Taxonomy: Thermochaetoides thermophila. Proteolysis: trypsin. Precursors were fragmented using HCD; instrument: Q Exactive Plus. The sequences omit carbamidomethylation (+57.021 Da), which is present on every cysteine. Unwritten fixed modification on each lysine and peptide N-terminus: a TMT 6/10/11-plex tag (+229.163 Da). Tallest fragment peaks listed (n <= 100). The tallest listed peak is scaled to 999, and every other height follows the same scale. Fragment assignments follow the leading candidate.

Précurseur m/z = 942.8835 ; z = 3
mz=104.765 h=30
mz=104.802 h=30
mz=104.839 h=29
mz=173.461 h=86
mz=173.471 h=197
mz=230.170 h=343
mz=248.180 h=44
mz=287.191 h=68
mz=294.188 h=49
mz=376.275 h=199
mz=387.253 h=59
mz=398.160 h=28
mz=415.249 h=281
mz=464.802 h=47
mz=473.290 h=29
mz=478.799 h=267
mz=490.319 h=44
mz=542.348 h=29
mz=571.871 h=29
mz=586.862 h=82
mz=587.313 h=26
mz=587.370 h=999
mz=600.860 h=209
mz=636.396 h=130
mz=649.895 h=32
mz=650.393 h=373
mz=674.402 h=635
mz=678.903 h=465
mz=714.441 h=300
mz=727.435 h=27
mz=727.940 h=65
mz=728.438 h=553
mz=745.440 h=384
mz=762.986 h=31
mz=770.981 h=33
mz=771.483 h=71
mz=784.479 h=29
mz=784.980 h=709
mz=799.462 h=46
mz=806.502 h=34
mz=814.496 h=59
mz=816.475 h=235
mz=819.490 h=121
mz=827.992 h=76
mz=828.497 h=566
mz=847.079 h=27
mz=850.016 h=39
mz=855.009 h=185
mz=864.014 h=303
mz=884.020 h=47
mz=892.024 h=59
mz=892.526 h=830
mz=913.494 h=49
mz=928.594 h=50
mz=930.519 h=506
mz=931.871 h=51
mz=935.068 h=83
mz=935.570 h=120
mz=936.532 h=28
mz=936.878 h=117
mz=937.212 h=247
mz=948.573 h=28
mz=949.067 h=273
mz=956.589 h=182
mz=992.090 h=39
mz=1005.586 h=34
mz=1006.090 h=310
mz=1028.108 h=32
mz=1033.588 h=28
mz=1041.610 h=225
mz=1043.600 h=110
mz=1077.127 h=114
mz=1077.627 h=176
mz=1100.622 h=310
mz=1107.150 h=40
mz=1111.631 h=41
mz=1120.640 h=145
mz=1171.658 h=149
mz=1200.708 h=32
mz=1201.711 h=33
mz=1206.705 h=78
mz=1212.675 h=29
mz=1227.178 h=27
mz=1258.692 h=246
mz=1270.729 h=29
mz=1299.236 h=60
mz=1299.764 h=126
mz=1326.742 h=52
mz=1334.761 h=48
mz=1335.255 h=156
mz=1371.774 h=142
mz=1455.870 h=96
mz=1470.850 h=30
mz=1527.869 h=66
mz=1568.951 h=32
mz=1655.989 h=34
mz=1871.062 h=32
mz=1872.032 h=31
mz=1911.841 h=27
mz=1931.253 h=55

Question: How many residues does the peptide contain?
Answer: Residue count: 22.

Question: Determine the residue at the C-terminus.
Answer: Residue: lysine (K).

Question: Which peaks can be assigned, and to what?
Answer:
y(3) 587.370
b(14)++ 892.526
b(11)++ 784.980
y(4) 674.402
b(12)++ 828.497
b(10)++ 728.438
y(7) 930.519
b(9)++ 678.903
y(5) 745.440
b(8)++ 650.393
tag ion 230.170
b(16)++ 1006.090
y(9) 1100.622
b(13)++ 864.014
b(2) 415.249
b(15)++ 949.067
b(5)++ 478.799
precursor-NH3+++ 937.212
y(11) 1258.692
y(6) 816.475
b(17)++ 1041.610
b(7)++ 600.860
y(1) 376.275
b(13)-H2O++ 855.009
b(5) 956.589
b(18)++ isotope 1077.627
y(10) 1171.658
b(19)++ 1120.640
y(12) 1371.774
b(12)-H2O++ 819.490
precursor-H2O+++ 936.878
b(18)++ 1077.127
y(8) 1043.600
b(10) 1455.870
y(20)++ 1206.705
b(1) 287.191
y(14) 1527.869
a(2) 387.253
a(5) 928.594
y(3)++ 294.188
y(7)-NH3 913.494
b(14)-NH3++ 884.020
y(2) 490.319
b(19)-H2O++ 1111.631
b(12) 1655.989
b(7) isotope 1201.711
y(17) 1871.062
b(7) 1200.708
b(11) 1568.951
y(13) 1470.850
y(21)++ 1270.729
y(2)-NH3 473.290
int. PSK 542.348
y(5)-H2O 727.435

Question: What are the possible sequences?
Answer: GQPSKPFVGVLSAGINAASPNK
Est. probability: 99%
Runners-up: none

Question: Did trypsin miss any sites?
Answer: Missed sites: 0.

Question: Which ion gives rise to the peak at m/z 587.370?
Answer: m/z 587.370 = y(3); the last 3 residues (PNK), charge 1+.

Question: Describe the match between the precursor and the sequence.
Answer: theoretical_mz=942.8863; error=-3.0 ppm.

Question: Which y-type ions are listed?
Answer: y1, y2, y3, y4, y5, y6, y7, y8, y9, y10, y11, y12, y13, y14, y17, y20 and y21.